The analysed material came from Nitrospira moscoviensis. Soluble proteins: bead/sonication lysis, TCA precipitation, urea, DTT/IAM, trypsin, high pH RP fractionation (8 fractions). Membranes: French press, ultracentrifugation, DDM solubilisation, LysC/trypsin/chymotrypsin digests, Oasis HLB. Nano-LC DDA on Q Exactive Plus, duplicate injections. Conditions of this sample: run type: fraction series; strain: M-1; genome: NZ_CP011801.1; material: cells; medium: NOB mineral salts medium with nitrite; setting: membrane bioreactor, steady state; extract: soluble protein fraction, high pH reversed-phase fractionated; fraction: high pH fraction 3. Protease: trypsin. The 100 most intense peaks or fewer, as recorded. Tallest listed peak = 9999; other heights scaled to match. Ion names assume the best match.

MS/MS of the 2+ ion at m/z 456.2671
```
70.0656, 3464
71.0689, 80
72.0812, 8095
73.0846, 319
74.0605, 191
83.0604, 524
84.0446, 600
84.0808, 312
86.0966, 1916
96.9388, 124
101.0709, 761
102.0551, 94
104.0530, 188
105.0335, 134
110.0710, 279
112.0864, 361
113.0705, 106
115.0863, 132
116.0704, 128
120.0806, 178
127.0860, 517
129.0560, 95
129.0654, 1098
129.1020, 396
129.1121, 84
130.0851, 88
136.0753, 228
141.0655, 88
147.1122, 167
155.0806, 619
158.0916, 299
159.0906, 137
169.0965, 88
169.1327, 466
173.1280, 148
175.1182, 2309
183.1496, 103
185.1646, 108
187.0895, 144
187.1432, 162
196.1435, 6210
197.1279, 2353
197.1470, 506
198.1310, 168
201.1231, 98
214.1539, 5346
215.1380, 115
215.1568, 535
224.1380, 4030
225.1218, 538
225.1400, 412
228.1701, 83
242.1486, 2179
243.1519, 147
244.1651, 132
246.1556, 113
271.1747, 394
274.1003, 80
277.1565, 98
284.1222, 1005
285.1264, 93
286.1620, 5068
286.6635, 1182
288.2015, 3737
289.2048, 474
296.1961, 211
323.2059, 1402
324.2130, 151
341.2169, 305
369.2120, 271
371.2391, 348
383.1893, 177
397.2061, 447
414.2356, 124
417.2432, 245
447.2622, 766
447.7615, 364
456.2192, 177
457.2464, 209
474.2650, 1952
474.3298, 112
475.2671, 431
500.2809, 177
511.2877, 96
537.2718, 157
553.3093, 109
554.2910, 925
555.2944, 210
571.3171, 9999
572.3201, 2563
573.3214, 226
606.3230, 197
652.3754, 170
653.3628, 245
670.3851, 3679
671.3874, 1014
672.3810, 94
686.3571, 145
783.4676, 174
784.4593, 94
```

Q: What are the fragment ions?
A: 571.3171 = y5 | 72.0812 = imm. V | 214.1539 = a2 | 286.1620 = y5++ | 224.1380 = b2-H2O | 288.2015 = y2 | 670.3851 = y6 | 70.0656 = imm. P | 572.3201 = y5 M+1 | 197.1279 = int. VP | 175.1182 = y1 | 242.1486 = b2 | 474.2650 = y4 | 86.0966 = imm. L/I | 323.2059 = b3-H2O | 286.6635 = y5++ M+1 | 671.3874 = y6 M+1 | 284.1222 = int. PGE | 554.2910 = y5-NH3 | 447.2622 = precursor-H2O++ | 101.0709 = a1 | 155.0806 = int. PG | 84.0446 = imm. E-H2O | 225.1218 = b2-NH3 | 215.1568 = a2 M+1 | 127.0860 = int. PG-CO | 289.2048 = y2 M+1 | 169.1327 = int. VP-CO | 397.2061 = int. PGEI | 475.2671 = y4 M+1 | 225.1400 = b2-H2O M+1 | 271.1747 = y2-NH3 | 447.7615 = precursor-H2O++ M+1 | 112.0864 = imm. R-NH3 | 73.0846 = imm. V M+1 | 341.2169 = b3 | 158.0916 = y1-NH3 | 417.2432 = y3 | 653.3628 = y6-NH3 | 573.3214 = y5 M+2 | 555.2944 = y5-NH3 M+1 | 606.3230 = b6-H2O | 383.1893 = int. VPGE | 783.4676 = y7 | 652.3754 = y6-H2O | 198.1310 = int. VP M+1 | 243.1519 = b2 M+1 | 553.3093 = y5-H2O | 277.1565 = y5-H2O++ | 102.0551 = imm. E | 285.1264 = int. PGE M+1 | 129.1121 = imm. R | 71.0689 = imm. P M+1

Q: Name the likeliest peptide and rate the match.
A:
- QIVPGEIR [confident, 99%]